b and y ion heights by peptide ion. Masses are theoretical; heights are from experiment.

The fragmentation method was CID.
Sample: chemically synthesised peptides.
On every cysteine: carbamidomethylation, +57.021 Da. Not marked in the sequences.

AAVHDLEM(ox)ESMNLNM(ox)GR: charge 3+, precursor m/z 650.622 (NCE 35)
232.140	5	y2
242.150	1	b3
247.113	1	y4++
303.655	2	y5++
304.164	1	b6++
360.677	4	y6++
368.685	1	b7++
379.176	8	y3
379.209	8	b4
426.197	7	y7++
442.203	7	b8++
469.713	6	y8++
493.219	62	y4
494.236	15	b5
506.724	16	b9++
534.234	3	y9++
550.240	20	b10++
606.303	47	y5
607.320	31	b6
607.752	31	y10++
615.760	10	b11++
672.782	34	b12++
720.346	62	y6
728.815	1	y12++
729.324	100	b13++
736.362	11	b7
786.329	9	y13++
786.345	9	b14++
851.386	24	y7
854.858	1	y14++
859.863	15	b15++
883.398	6	b8
888.373	5	b16++
904.392	1	y15++
938.418	6	y8
1012.440	7	b9
1067.461	2	y9
1099.472	8	b10
1214.496	1	y10
1230.513	4	b11
1344.556	1	b12
1457.640	1	b13

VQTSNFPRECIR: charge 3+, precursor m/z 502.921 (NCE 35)
175.119	1	y1
228.134	12	b2
288.203	1	y2
289.142	1	y4++
329.182	1	b3
367.192	1	y5++
415.719	2	y6++
416.214	2	b4
448.234	1	y3
465.743	1	b8++
489.253	2	y7++
530.257	1	b5
530.265	1	b9++
546.274	1	y8++
577.276	1	y4
589.790	6	y9++
610.280	1	b10++
640.314	100	y10++
666.822	1	b11++
677.325	1	b6
704.344	6	y11++
733.377	1	y5
774.378	1	b7
830.430	1	y6

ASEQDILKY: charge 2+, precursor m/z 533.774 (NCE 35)
159.076	2	b2
182.081	42	y1
288.119	2	b3
310.176	62	y2
390.219	1	y6++
416.178	7	b4
423.260	22	y3
443.237	29	b8++
454.740	10	y7++
498.256	6	y8++
644.289	26	b6
651.371	9	y5
757.373	100	b7
779.430	11	y6
885.468	90	b8
908.472	11	y7
995.504	1	y8

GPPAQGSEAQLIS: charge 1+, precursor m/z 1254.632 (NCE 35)
451.230	4	b5
460.277	1	y4
508.251	1	b6
531.314	1	y5
595.283	2	b7
660.356	1	y6
724.326	6	b8
747.388	1	y7
795.363	9	b9
804.410	1	y8
923.422	18	b10
932.468	3	y9
1003.505	1	y10
1036.506	42	b11
1100.558	7	y11
1149.590	100	b12
1197.611	2	y12

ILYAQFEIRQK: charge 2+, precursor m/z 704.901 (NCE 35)
227.175	6	b2
275.171	2	y2
337.203	1	y5++
390.239	11	b3
410.737	1	y6++
431.272	24	y3
461.276	5	b4
474.767	4	y7++
510.285	19	y8++
544.357	31	y4
567.819	2	b9++
589.334	5	b5
591.817	100	y9++
631.848	2	b10++
648.359	32	y10++
673.399	27	y5
736.403	2	b6
820.468	44	y6
865.445	7	b7
948.526	30	y7
978.529	4	b8
1019.563	28	y8
1134.631	9	b9
1182.627	22	y9
1262.689	5	b10
1295.711	1	y10

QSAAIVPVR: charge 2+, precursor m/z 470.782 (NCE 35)
175.119	13	y1
216.098	7	b2
235.658	1	y4++
274.187	2	y2
287.135	6	b3
292.200	1	y5++
327.719	1	y6++
358.172	8	b4
363.237	2	y7++
371.240	100	y3
470.309	5	y4
471.256	9	b5
570.325	5	b6
583.393	35	y5
654.430	16	y6
667.377	1	b7
725.467	19	y7
766.446	2	b8
812.499	2	y8

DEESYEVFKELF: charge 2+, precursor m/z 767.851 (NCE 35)
245.077	2	b2
279.170	4	y2
374.119	3	b3
408.213	2	y3
456.247	1	y7++
461.151	2	b4
536.308	18	y4
564.248	4	b9++
581.295	1	y9++
624.215	2	b5
628.770	56	b10++
645.816	2	y10++
683.376	22	y5
685.312	100	b11++
710.338	2	y11++
753.257	8	b6
782.445	7	y6
852.326	16	b7
911.487	10	y7
999.394	19	b8
1074.551	3	y8
1127.489	7	b9
1161.583	4	y9
1256.532	72	b10
1290.625	2	y10
1369.616	23	b11
1419.668	1	y11